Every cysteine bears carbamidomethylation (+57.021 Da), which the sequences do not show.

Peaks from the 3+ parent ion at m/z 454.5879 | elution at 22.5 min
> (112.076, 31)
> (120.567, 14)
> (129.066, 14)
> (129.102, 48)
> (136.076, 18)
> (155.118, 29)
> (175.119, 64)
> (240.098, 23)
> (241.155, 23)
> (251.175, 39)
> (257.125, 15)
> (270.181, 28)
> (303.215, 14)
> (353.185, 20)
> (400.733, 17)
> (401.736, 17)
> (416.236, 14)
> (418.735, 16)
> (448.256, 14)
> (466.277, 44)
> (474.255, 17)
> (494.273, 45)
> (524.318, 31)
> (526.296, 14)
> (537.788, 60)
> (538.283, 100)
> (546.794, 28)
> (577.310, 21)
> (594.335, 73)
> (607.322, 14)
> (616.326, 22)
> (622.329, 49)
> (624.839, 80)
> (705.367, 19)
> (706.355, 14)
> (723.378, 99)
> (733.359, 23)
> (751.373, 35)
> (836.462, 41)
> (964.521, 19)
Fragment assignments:
538.28: y8-NH3^2
723.38: y5
624.84: y9^2
594.34: y4
175.12: y1
537.79: y8-H2O^2
466.28: y3
836.46: y6
546.79: y8^2
270.18: b2
616.33: y9-NH3^2
577.31: y4-NH3
353.19: y5-H2O^2
705.37: y5-H2O
964.52: y7
136.08: imm(Y)
474.26: y7-NH3^2
418.74: y6^2
257.13: int. QQ
303.22: y2
706.36: y5-NH3
526.30: b4
Rank 1: IK[Formyl]QQIEQYKR
Confidence in the match: 85%
Formula: C60H100N18O18; Explained intensity: 63%; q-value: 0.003; From protein: Chromosome condensation protein dpy-27 (dpy-27, P48996); Protein positions: 892-901; Measured neutral mass: 1360.742 Da; Order not shown by the fragments: none

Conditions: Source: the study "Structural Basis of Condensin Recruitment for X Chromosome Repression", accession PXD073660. The origin of the sample is Caenorhabditis elegans. Conditions of this sample: treatment: BS3 cross-linking; dose: 0.5 mM BS3; extract: in-gel trypsin digest of cross-linked bands. Enzyme used for proteolysis: trypsin. MS/MS acquired on Orbitrap Ascend.